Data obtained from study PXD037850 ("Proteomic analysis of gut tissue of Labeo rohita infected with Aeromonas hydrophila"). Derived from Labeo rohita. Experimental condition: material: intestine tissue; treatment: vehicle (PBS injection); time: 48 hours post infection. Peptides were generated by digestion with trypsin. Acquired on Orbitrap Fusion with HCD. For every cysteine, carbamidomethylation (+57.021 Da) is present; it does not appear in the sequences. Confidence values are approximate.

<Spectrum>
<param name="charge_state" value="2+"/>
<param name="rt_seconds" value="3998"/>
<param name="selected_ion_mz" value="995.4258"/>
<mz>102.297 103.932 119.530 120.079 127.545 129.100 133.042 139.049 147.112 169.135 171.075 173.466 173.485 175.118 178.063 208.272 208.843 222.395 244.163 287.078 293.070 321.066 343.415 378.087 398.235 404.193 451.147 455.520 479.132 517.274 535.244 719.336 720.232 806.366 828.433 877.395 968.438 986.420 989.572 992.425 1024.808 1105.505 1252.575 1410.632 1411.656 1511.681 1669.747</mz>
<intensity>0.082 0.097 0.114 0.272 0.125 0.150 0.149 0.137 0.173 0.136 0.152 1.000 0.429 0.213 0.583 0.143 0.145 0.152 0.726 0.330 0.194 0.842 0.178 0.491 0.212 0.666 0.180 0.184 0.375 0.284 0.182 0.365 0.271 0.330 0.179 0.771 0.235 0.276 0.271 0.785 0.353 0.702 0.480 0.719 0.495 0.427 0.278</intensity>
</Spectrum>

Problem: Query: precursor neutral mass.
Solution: (m/z − 1.00728) × 2 = 1988.837 Da.

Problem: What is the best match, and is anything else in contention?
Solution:
1. CCGTTGTFLDASSDICPK [very high, 99%]

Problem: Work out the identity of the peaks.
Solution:
- 321.066: b2
- 992.425: y9
- 877.395: y8
- 244.163: y2
- 1410.632: y13
- 1105.505: y10
- 404.193: y3
- 378.087: b3
- 1252.575: y11
- 1511.681: y14
- 479.132: b4
- 719.336: y6
- 806.366: y7
- 517.274: y4
- 1669.747: y16
- 986.420: parent-H2O++
- 120.079: immonium F
- 720.232: b7-H2O
- 293.070: a2
- 147.112: y1
- 129.100: y1-H2O
- 133.042: a1

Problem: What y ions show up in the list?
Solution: y1, y2, y3, y4, y6, y7, y8, y9, y10, y11, y13, y14 and y16.

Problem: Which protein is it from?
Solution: Tetraspanin (H4Q32_021903, A0ABQ8MRV4), residues 142 to 159.

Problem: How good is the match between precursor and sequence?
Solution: The error is +4.6 ppm, given a calculated m/z of 995.4212.

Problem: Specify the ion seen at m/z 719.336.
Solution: m/z 719.336 is due to y6, that is, the last 6 residues (SDICPK), charge 1+.